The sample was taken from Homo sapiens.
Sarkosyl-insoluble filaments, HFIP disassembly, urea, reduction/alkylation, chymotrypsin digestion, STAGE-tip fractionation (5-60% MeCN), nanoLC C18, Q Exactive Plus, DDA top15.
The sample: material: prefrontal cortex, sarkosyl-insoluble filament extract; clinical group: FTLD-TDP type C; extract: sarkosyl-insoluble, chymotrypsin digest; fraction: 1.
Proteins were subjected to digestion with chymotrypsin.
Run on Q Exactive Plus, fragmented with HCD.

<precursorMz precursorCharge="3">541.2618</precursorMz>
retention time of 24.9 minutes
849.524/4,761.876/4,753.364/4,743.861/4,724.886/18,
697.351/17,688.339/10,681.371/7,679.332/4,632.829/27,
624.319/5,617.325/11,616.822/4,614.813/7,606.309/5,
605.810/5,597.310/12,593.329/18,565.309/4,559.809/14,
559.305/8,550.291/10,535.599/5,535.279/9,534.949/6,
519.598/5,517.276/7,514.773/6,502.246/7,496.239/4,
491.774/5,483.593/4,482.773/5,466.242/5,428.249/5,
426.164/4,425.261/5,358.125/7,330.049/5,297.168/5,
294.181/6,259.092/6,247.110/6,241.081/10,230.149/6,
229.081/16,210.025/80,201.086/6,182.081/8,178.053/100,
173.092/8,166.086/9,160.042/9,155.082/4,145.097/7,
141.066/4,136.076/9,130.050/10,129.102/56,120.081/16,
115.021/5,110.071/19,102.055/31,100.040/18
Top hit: [+42.0106]-GEEANDDKKPTTKF
How sure: firm, 99%
Mods: acetylation on the N-terminus
Calculated monoisotopic mass: 1620.7631 Da
Source protein: Polyribonucleotide 5'-hydroxyl-kinase Clp1 (CLP1, Q92989)
Residues: 2-15
Species: Homo sapiens
Fragment matches: b1 (100.040); Imm-E (102.055); Imm-F (120.081); y1 (166.086); a2 (201.086); b2 (229.081); y2 (294.181); y5++ (297.168); b3 (358.125); y7++ (425.261); internal-KPTT (428.249); y8++ (482.773); y5 (593.329); y10++ (597.310); y11-NH3++ (624.319); y11++ (632.829); y12-H2O++ (688.339); y12++ (697.351); y13-NH3++ (753.364); y13++ (761.876); y7 (849.524)